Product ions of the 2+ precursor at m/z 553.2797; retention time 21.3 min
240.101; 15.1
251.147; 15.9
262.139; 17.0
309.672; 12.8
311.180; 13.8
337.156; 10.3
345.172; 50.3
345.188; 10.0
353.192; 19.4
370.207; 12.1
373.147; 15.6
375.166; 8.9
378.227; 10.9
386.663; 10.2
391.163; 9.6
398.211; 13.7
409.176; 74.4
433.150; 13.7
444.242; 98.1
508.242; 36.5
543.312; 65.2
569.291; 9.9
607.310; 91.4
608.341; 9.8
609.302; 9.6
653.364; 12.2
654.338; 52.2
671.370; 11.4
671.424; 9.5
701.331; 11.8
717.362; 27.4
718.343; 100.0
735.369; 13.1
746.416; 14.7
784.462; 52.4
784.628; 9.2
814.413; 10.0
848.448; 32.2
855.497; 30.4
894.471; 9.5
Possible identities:
1) EQLQVVM(+15.99)DK (confidence 0.99)
PTMs: oxidation on M7; Formula: C46H80N12O17S; Error: -3.3 ppm; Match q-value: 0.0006; Observed mass: 1104.545 Da; Residues whose order the peaks leave open: E1-Q2, D8-K9
Annotated peaks:
y2: 262.14
internal-QLQ: 370.21
y3-H2O: 391.16
y3: 409.18
y4-CH4SO: 444.24
y4: 508.24
y5-CH4SO: 543.31
y5: 607.31
y6-CH4SO: 671.37
y6-H2O: 717.36
y6-NH3: 718.34
y6: 735.37
y7: 848.45

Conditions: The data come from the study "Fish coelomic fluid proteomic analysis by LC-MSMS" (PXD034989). Protease used: trypsin. Mass spectrometer: timsTOF Pro.